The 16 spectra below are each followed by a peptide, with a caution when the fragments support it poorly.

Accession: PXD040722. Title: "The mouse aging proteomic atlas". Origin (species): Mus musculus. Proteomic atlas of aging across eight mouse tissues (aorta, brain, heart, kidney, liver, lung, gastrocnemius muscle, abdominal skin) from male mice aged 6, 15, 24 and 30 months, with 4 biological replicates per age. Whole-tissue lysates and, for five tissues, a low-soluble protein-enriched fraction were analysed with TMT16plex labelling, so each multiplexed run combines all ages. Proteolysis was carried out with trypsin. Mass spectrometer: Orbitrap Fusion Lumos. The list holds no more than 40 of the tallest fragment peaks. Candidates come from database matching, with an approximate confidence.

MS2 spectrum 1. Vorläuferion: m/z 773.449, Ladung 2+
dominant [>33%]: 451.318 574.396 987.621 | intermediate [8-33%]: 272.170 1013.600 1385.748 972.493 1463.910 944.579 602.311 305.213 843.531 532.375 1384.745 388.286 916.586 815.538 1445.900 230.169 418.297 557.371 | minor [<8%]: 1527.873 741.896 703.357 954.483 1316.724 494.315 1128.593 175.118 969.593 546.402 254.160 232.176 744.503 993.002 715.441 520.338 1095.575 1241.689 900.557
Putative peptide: [+304.2071]-LRPTATC[+47.9847]K[+304.2071] - 40%
Observed mass: 1544.883 Da
Labelled peaks:
254.160: int(RP)
305.213: tag ion
418.297: b1
451.318: y1
546.402: a2
557.371: b2-17
574.396: b2
602.311: y2
703.357: y3
815.538: a5
843.531: b5
916.586: a6
944.579: b6
954.483: y6-18
972.493: y6
1095.575: b7
1128.593: y7

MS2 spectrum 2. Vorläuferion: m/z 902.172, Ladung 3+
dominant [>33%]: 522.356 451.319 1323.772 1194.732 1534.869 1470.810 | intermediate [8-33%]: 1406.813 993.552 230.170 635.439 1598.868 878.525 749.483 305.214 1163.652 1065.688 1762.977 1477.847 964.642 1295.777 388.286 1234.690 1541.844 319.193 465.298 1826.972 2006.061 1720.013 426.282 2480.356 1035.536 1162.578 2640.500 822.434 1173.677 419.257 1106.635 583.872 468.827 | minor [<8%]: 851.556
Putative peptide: [+304.2071]-K[+304.2071]NLTEEM[+15.9949]AGLDENIAK[+304.2071] - 98%
Bonds covered: 14 of 15
Observed mass: 2703.494 Da
Labelled peaks:
305.214: tag ion
426.282: b2(2+)
451.319: y1
522.356: y2
635.439: y3
749.483: y4
851.556: b2
878.525: y5
964.642: b3
993.552: y6
1035.536: b13(2+)
1065.688: b4
1106.635: y7
1163.652: y8
1194.732: b5
1234.690: y9
1295.777: a6
1323.772: b6
1406.813: b7-64
1470.810: b7
1477.847: b8-64
1534.869: b9-64
1541.844: b8
1598.868: b9
1762.977: b11-64
1826.972: b11
2006.061: b13-64

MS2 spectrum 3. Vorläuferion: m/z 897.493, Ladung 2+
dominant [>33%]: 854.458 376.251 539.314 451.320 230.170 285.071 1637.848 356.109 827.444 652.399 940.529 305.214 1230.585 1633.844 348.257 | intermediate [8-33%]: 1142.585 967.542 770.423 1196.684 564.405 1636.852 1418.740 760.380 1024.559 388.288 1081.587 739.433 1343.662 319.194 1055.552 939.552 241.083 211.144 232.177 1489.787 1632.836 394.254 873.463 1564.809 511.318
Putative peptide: [+304.2071]-AYLSDLGGC[+45.9877]IK[+304.2071] - 90%
Protein's organism: Mus musculus
Observed mass: 1792.971 Da
Labelled peaks:
305.214: tag ion
348.257: a1
376.251: b1
451.320: y1
511.318: a2
539.314: b2
564.405: y2
652.399: b3
739.433: b4
770.423: y4
827.444: y5
854.458: b5
939.552: a6
940.529: y6
967.542: b6
1024.559: b7
1055.552: y7
1081.587: b8
1142.585: y8
1230.585: b9
1343.662: b10
1418.740: y10

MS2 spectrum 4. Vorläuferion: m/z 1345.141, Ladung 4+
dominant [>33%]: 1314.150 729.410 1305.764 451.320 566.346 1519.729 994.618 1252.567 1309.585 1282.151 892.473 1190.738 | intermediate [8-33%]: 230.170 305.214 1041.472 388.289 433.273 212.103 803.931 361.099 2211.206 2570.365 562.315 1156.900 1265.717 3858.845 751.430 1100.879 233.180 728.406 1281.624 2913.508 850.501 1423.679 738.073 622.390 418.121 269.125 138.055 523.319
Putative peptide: [+304.2071]-QEK[+304.2071]PVN[+0.9840]GEDK[+304.2071]GDSGVDTQNSEGNADEEDPLGPNC[+45.9877]YYDK[+304.2071] - 90%
Protein's organism: Mus musculus
Observed mass: 5376.535 Da
Labelled peaks:
212.103: int(PN)
269.125: int(GPN)
305.214: tag ion
361.099: int(PNC[+45.9877])
418.121: int(GPNC[+45.9877])
433.273: b1
451.320: y1
562.315: b2
566.346: y2
729.410: y3
803.931: b9(2+)
892.473: y4
994.618: b3
1041.472: y5
1190.738: b5
1252.567: y7
1305.764: b6
1309.585: y8
1519.729: y10
2211.206: b12
3858.845: b28

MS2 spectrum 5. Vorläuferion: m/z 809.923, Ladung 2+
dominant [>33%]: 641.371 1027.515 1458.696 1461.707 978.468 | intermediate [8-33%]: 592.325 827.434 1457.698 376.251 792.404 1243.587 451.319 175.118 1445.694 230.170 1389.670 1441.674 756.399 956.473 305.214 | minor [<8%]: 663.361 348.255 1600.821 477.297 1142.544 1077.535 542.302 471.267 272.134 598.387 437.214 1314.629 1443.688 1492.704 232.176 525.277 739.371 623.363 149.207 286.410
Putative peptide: [+304.2071]-ATDAEADVAS[-18.0106]LNR - 85%
Bonds covered: 10 of 12
Observed mass: 1617.831 Da
Labelled peaks:
175.118: y1
272.134: y2-17
305.214: tag ion
348.255: a1
376.251: b1
471.267: y4
477.297: b2
525.277: y5-17
542.302: y5
592.325: b3
623.363: y6-18
641.371: y6
663.361: b4
739.371: y7-17
756.399: y7
792.404: b5
827.434: y8
956.473: y9
978.468: b7
1027.515: y10
1077.535: b8
1142.544: y11
1243.587: y12

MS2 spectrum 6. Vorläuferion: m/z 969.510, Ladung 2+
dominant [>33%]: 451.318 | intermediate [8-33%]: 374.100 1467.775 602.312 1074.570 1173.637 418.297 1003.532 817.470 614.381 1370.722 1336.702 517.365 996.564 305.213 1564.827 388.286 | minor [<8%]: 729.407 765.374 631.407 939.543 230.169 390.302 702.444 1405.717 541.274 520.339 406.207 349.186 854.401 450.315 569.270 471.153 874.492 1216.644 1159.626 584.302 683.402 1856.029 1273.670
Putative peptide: [+304.2071]-LVNADGEAVYC[+47.9847]K[+304.2071] - 40%
Observed mass: 1937.005 Da
Labelled peaks:
305.213: tag ion
390.302: a1
418.297: b1
451.318: y1
517.365: b2
584.302: y2-18
602.312: y2
614.381: b3-17
631.407: b3
702.444: b4
765.374: y3
817.470: b5
874.492: b6
1003.532: b7
1074.570: b8
1173.637: b9
1336.702: b10

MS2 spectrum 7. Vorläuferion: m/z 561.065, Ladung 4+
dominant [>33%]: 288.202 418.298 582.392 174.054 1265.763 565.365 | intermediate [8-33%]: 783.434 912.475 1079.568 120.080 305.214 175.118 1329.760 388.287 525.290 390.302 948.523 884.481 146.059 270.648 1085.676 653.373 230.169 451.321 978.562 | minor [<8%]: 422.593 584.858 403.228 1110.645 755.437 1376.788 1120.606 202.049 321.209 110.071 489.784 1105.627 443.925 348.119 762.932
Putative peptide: [+304.2071]-LFW[+31.9898]EPM[+15.9949]K[+304.2071]IHDIR - 60%; or [+304.2071]-LFW[+31.9898]EP[+15.9949]MK[+304.2071]IHDIR - 25%
These differ only in where the modification sits.
Protein's organism: Mus musculus
Observed mass: 2240.231 Da
Labelled peaks (top candidate):
110.071: Imm-H
120.080: Imm-F
175.118: y1
270.648: y4(2+)
288.202: y2
305.214: tag ion
348.119: int(W[+31.9898]E)
390.302: a1
403.228: y3
418.298: b1
443.925: y8(3+)
565.365: b2
653.373: y5
755.437: a3
783.434: b3
884.481: a4
912.475: b4
1085.676: y6
1265.763: y8-64
1329.760: y8

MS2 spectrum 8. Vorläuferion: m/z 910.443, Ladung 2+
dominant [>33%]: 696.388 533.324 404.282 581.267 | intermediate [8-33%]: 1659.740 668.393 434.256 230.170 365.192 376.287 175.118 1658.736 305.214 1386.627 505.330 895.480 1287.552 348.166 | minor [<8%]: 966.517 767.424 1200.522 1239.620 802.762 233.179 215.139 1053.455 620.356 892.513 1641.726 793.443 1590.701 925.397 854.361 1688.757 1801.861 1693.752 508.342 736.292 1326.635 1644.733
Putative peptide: [+304.2071]-EVSFQATGDSEW[+3.9949]R - 90%
Bonds covered: 10 of 12
Protein's organism: Mus musculus
Observed mass: 1818.871 Da
Labelled peaks:
175.118: y1
305.214: tag ion
348.166: y2-17
365.192: y2
434.256: b1
505.330: a2
533.324: b2
581.267: y4
620.356: b3
736.292: y6-17
767.424: b4
854.361: y7
895.480: b5
925.397: y8
966.517: b6
1053.455: y9
1200.522: y10
1239.620: b9
1287.552: y11
1326.635: b10
1386.627: y12

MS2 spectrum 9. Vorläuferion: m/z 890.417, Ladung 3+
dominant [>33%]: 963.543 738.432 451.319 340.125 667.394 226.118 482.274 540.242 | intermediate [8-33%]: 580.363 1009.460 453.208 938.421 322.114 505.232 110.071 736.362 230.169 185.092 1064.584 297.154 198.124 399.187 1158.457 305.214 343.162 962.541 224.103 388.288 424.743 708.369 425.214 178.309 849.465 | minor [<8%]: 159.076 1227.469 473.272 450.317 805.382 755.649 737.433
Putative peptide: DSHISPVSDAC[+45.9877]STGTTTPQASEK[+304.2071] - 90%
Protein's organism: Mus musculus
Observed mass: 2668.229 Da
Labelled peaks:
110.071: Imm-H
159.076: int(TG)
185.092: int(SP)
198.124: int(PQ-28)
226.118: int(PQ)
297.154: int(PQA)
305.214: tag ion
322.114: b3-18
340.125: b3
399.187: int(PVSD)
424.743: y5-18(2+)
425.214: a4
451.319: y1
453.208: b4
473.272: y6-18(2+)
482.274: y6(2+)
505.232: b10(2+)
540.242: b5
580.363: y2
667.394: y3
708.369: a7
736.362: b7
738.432: y4
805.382: b8-18
849.465: y5-17
938.421: b9
963.543: y6
1009.460: b10
1064.584: y7
1158.457: b11
1227.469: b12-18

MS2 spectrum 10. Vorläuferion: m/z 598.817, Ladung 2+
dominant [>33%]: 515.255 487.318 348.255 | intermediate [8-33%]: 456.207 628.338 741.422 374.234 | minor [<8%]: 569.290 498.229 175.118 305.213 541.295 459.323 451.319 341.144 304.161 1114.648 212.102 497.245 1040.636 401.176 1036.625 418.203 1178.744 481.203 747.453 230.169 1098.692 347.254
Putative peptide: [+304.2071]-C[+47.9847]IIPNER - 40%
Observed mass: 1195.619 Da
Labelled peaks:
175.118: y1
212.102: int(PN)
304.161: y2
305.213: tag ion
341.144: int(PNE)
401.176: y3-17
418.203: y3
456.207: b1
497.245: y4-18
498.229: y4-17
515.255: y4
541.295: a2
569.290: b2
628.338: y5
741.422: y6

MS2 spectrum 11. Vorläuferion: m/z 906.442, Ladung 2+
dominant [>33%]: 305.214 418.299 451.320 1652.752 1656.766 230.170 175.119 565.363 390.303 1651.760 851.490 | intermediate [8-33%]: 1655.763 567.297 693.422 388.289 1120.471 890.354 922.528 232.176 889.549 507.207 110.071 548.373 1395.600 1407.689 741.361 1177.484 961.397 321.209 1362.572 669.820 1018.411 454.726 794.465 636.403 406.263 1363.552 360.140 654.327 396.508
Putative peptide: [+304.2071]-LC[+45.9877]SSC[+45.9877]AGTGANK[+304.2071] - 90%
Protein's organism: Mus musculus
Observed mass: 1810.869 Da
Labelled peaks:
305.214: tag ion
390.303: a1
418.299: b1
451.320: y1
565.363: y2
567.297: b2
636.403: y3
654.327: b3
693.422: y4
741.361: b4
794.465: y5
851.490: y6
890.354: b5
922.528: y7
961.397: b6
1018.411: b7

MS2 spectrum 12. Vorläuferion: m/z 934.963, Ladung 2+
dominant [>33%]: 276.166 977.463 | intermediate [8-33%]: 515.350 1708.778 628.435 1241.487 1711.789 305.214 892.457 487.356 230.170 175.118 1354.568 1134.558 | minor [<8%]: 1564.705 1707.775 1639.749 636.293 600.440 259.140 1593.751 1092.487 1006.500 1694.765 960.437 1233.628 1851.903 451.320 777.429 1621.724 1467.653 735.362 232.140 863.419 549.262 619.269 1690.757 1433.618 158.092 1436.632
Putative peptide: [+304.2071]-PLIC[+45.9877]DNQVSTGDTR - 90%
Protein's organism: Mus musculus
Observed mass: 1867.911 Da
Labelled peaks:
158.092: y1-17
175.118: y1
259.140: y2-17
276.166: y2
305.214: tag ion
487.356: a2
515.350: b2
549.262: y5
600.440: a3
619.269: y6-17
628.435: b3
636.293: y6
735.362: y7
777.429: b4
863.419: y8
892.457: b5
960.437: y9-17
977.463: y9
1006.500: b6
1092.487: y10
1134.558: b7
1233.628: b8
1241.487: y11
1354.568: y12
1467.653: y13
1593.751: b12

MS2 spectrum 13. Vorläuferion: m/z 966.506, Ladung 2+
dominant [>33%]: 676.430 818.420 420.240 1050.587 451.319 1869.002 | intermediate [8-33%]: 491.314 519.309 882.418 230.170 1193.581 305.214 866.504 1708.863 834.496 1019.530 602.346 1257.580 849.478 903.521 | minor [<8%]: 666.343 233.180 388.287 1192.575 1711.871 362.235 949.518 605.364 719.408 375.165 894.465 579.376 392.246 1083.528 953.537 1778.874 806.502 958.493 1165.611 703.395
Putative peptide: [+304.2071]-DVM[+15.9949]TDPSW[+3.9949]PQK[+304.2071] - 90%
Bonds covered: 10 of 10
Protein's organism: Mus musculus
Observed mass: 1930.997 Da
Labelled peaks:
305.214: tag ion
375.165: int(PSW[+3.9949])
392.246: a1
420.240: b1
451.319: y1
491.314: a2
519.309: b2
579.376: y2
602.346: b3-64
666.343: b3
676.430: y3
703.395: b4-64
818.420: b5-64
849.478: y4-17
866.504: y4
882.418: b5
953.537: y5
1050.587: y6
1165.611: y7
1192.575: b8-64

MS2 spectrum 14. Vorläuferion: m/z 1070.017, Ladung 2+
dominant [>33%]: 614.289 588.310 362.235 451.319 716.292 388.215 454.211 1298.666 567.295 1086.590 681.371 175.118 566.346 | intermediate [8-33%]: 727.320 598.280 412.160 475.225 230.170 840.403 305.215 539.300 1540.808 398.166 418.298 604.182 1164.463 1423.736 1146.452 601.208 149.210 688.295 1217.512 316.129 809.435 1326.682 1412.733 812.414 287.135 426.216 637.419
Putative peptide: [+304.2071]-C[+45.9877]IC[+45.9877]PPGYSLQN[+0.9840]DK[+304.2071] - 90%
Protein's organism: Mus musculus
Observed mass: 2138.019 Da
Labelled peaks:
305.215: tag ion
426.216: a1
451.319: y1
454.211: b1
539.300: a2
566.346: y2
567.295: b2
681.371: y3
688.295: a3
716.292: b3
809.435: y4
1217.512: b8
1326.682: y9
1423.736: y10

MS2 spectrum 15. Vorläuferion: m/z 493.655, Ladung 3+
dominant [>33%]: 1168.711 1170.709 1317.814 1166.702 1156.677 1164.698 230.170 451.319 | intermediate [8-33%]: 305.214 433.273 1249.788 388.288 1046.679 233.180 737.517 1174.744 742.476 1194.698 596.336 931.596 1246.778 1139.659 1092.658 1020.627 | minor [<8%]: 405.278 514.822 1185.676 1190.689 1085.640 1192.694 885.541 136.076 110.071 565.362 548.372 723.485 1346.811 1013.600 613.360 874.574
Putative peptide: [+304.2071]-QLGARVPK[+304.2071] picked at isotope +2 - 70%
Observed mass: 1477.943 Da (M+2 peak)
Labelled peaks:
305.214: tag ion
405.278: a1
433.273: b1
451.319: y1
548.372: y2
874.574: y5
931.596: y6

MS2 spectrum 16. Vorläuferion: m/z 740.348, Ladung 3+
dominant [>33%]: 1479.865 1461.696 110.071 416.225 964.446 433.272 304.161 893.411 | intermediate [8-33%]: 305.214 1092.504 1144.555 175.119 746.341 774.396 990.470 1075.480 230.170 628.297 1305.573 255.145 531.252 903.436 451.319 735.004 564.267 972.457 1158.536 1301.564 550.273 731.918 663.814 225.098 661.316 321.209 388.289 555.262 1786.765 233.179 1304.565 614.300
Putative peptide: [+304.2071]-QPEDESHQAFSQN[+0.9840]GSPR - 99%
Bonds covered: 11 of 16
Protein's organism: Mus musculus
Observed mass: 2218.022 Da
Labelled peaks:
110.071: Imm-H
175.119: y1
225.098: int(SH)
255.145: y2-17
305.214: tag ion
416.225: y4
433.272: b1
531.252: y5
555.262: b7-18(2+)
564.267: b7(2+)
628.297: b8(2+)
663.814: b9(2+)
746.341: y7
774.396: b4
893.411: y8
903.436: b5
964.446: y9
972.457: b6-18
990.470: b6
1075.480: y10-17
1092.504: y10
1786.765: y16